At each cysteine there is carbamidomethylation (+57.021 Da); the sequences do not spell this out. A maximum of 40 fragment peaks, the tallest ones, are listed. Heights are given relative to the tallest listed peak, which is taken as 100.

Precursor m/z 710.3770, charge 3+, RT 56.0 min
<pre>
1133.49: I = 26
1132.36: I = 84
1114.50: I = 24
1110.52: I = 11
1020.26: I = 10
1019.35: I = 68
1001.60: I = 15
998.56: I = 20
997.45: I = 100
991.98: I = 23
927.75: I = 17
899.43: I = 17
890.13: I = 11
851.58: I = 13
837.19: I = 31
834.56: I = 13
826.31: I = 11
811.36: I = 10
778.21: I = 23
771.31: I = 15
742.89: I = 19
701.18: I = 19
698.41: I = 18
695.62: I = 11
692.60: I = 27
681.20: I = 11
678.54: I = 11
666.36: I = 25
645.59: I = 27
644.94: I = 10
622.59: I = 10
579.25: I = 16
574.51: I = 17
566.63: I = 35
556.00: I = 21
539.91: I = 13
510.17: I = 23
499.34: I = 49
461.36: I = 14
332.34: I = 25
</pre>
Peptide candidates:
- MTPNITDM(ox)VIPAIAAIEGGAK | 0.55
- M(ox)TPNITDMVIPAIAAIEGGAK | 0.35
Observed mass: 2128.109 Da
Identified fragments for the leading candidate:
332.34  y4
461.36  y5
574.51  y6
645.59  y7
997.45  y11
499.34  y11(2+)
1110.52  y12
556.00  y12(2+)
1019.35  b9
1132.36  b10
566.63  b10(2+)
742.89  b14(2+)
899.43  b17(2+)
991.98  b20(2+)
1114.50  b10-18
698.41  y8-18 or b13-18(2+)
998.56  y11 M+1
1020.26  b9 M+1
1133.49  b10 M+1

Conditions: Organisms in this study: Acetobacterium wieringae and Anaerotignum neopropionicum DSM 3847. Sample conditions: strain: Acetobacterium wieringae strain JM + Anaerotignum neopropionicum DSM 3847; material: cell pellet; treatment: carbon monoxide with 20 mM acetate; medium: basal medium with 1 mM formate, 0.1 g/L yeast extract, 20 mM acetate, CO/N2/CO2 (50:30:20) headspace; time: day 4; extract: SDS lysate, in-gel trypsin digest; fraction: gel slice 2. Proteins were subjected to digestion with trypsin. Acquisition: CID on LTQ Orbitrap. MS2 resolution: low (0.5 m/z tolerance).